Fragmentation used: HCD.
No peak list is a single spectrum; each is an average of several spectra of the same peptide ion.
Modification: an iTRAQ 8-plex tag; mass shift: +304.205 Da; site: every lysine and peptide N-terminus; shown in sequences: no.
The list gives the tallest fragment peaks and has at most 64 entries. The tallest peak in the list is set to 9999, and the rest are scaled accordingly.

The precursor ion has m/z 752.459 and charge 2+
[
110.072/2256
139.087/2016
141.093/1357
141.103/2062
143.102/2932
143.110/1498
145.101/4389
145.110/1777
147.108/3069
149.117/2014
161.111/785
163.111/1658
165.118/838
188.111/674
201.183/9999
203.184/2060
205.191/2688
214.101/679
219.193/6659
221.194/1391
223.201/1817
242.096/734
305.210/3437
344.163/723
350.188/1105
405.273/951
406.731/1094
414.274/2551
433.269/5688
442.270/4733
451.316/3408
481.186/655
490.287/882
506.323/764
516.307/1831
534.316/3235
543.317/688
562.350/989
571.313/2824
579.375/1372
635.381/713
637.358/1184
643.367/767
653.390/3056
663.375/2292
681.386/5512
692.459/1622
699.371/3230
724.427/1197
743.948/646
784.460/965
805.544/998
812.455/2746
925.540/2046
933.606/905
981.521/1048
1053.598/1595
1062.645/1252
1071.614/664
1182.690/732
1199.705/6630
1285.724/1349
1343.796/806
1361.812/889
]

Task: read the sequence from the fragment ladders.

Since the precursor at m/z 752.459 has charge 2+, its neutral mass is 1502.903 Da.

y series, read from the C-terminus, starting from water plus a proton (19.018):
y1 451.316: +432.298 = K(+304.21)
y2 579.375: +128.059 = Q
y3 692.459: +113.084 = L/I
y4 805.544: +113.085 = L/I
y5 933.606: +128.062 = Q
y6 1062.645: +129.039 = E
Step from the last y ion to MH+: 441.27 = H with the terminal +304.21

b ladder (N-terminus first), start = proton (1.007):
b1 442.270: +441.263 = H with the terminal +304.21
b2 571.313: +129.043 = E
b3 699.371: +128.058 = Q
b4 812.455: +113.084 = L/I
b5 925.540: +113.085 = L/I
b6 1053.598: +128.058 = Q
Final b -> MH+ less water: 432.30 = K(+304.21)

The matching sequence is HEQLLQK, which has a calculated mass of 1502.903 Da. The mass differences alone cannot distinguish L from I.

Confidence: 0.99
Peaks accounted for:
451.316	y1
579.375	y2
692.459	y3
805.544	y4
933.606	y5
1062.645	y6
442.270	b1
571.313	b2
699.371	b3
812.455	b4
406.731	b4(2+)
925.540	b5
1053.598	b6
562.350	y2-17
414.274	a1
543.317	a2
784.460	a4
743.948	p-17(2+)
110.072	imm H
305.210	cleaved tag